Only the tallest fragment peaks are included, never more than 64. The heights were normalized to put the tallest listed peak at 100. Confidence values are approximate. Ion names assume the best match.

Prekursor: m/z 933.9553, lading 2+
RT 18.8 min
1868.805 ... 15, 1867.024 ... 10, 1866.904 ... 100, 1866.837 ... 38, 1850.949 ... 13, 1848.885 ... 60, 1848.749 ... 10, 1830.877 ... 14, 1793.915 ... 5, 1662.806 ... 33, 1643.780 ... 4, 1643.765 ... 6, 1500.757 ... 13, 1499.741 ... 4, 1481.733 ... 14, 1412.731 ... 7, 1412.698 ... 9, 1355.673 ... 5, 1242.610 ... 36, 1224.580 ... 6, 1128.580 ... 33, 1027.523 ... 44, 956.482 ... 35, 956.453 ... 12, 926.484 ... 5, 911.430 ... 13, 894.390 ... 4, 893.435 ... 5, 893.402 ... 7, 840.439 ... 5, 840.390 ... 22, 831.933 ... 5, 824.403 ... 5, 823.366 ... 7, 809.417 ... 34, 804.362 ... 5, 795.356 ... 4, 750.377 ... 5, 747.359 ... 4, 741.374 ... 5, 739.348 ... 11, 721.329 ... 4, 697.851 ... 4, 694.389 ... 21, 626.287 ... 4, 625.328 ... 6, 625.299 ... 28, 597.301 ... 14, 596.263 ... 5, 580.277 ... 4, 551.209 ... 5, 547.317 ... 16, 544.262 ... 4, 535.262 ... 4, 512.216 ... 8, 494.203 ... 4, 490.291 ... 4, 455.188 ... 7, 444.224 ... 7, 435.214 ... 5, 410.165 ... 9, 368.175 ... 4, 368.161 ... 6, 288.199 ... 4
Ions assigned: y(2) = 288.199; b(3) = 368.161; b(4) = 455.188; y(4) = 490.291; b(5)-H2O = 494.203; b(5) = 512.216; y(5) = 547.317; a(6) = 597.301; b(6) = 625.299; y(6) = 694.389; y(13)-H2O++ = 697.851; b(7)-H2O = 721.329; b(7) = 739.348; y(14)-H2O++ = 741.374; y(14)++ = 750.377; y(7) = 809.417; b(8)-NH3 = 823.366; b(8) = 840.390; b(9)-H2O = 893.402; b(9)-NH3 = 894.390; b(9) = 911.430; y(8) = 956.482; y(9) = 1027.523; y(10) = 1128.580; y(11)-H2O = 1224.580; y(11) = 1242.610; y(12) = 1355.673; y(13) = 1412.731; y(14)-H2O = 1481.733; y(14) = 1499.741; y(15) = 1662.806; p = 1866.904
Call: GFYSGLNTAFDFGTTLR
Match confidence: near certain, 99%
Theoretical neutral mass: 1865.8948 Da; Backbone bonds with an ion: 13 of 16; Residues the ladder does not order: G1-F2, L16-R17

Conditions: The digesting enzyme was trypsin. Mass spectrometer: autoflex. Fragmentation method: CID.